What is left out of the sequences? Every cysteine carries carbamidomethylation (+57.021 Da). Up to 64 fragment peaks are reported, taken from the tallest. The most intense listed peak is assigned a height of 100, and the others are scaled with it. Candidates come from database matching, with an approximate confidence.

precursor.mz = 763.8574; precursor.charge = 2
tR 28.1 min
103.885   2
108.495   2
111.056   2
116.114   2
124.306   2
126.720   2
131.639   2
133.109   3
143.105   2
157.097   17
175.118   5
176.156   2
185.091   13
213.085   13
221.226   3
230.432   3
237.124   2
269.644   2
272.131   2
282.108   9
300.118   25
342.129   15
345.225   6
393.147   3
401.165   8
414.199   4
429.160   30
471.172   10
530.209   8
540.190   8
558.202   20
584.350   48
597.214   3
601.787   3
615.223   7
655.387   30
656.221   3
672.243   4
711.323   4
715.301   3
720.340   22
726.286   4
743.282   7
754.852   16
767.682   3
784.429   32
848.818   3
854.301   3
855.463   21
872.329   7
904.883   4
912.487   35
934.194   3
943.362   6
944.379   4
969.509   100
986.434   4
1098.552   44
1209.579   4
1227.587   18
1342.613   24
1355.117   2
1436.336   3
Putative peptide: SPDEEGGAEAPAAGIR (high, 99%)
PTMs: none | Monoisotopic mass: 1525.7009 Da | Matched intensity: 87% | Cleavages seen: 12 of 15 | Protein: Synemin (SYNM, O15061) | Organism: Homo sapiens | Neutral mass: 1525.700 Da
Assignments:
  969.509 y(11)
  584.350 y(6)
  1098.552 y(12)
  912.487 y(10)
  784.429 y(8)
  655.387 y(7)
  429.160 b(4)
  300.118 b(3)
  1342.613 y(14)
  720.340 y(15)++
  855.463 y(9)
  558.202 b(5)
  1227.587 y(13)
  157.097 a(2)
  754.852 precursor-H2O++
  342.129 internal-PDE
  185.091 b(2)
  213.085 internal-PD
  471.172 internal-PDEE
  282.108 b(3)-H2O
  530.209 a(5)
  401.165 a(4)
  540.190 b(5)-H2O
  872.329 b(9)
  743.282 b(8)
  615.223 b(6)
  943.362 b(10)
  345.225 y(3)
  175.118 y(1)
  672.243 b(7)
  1209.579 y(13)-H2O
  597.214 b(6)-H2O

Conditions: The sample derives from Homo sapiens. Fragmentation technique: HCD.